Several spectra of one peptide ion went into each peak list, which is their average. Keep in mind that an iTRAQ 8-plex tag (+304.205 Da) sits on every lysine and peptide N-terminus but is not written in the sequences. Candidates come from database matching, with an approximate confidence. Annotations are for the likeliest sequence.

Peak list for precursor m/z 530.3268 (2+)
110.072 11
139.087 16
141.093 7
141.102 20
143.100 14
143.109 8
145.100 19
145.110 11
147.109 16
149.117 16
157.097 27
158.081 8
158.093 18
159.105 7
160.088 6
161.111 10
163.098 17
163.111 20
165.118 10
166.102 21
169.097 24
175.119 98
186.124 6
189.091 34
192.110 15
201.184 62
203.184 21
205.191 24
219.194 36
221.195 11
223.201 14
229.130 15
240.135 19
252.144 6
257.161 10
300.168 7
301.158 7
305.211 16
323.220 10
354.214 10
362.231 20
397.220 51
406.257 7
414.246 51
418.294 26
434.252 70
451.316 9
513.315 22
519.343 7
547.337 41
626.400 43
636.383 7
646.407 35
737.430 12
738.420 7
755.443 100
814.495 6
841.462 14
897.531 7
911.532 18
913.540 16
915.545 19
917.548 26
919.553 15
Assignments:
158.09	y1-NH3
175.12	y1
229.13	y2-NH3
240.14	internal PAA
257.16	y5^2
300.17	y3-NH3
305.21	tag ion
397.22	y4-NH3
406.26	a1
414.25	y4
434.25	b1
513.32	y5
519.34	a2
547.34	b2
626.40	y6
646.41	b3
814.50	b5
Peptide call: EIVPAAR (99%)
PTMs: only the fixed ones

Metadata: Sample organism: Escherichia coli. The technique used to fragment the peptides was HCD.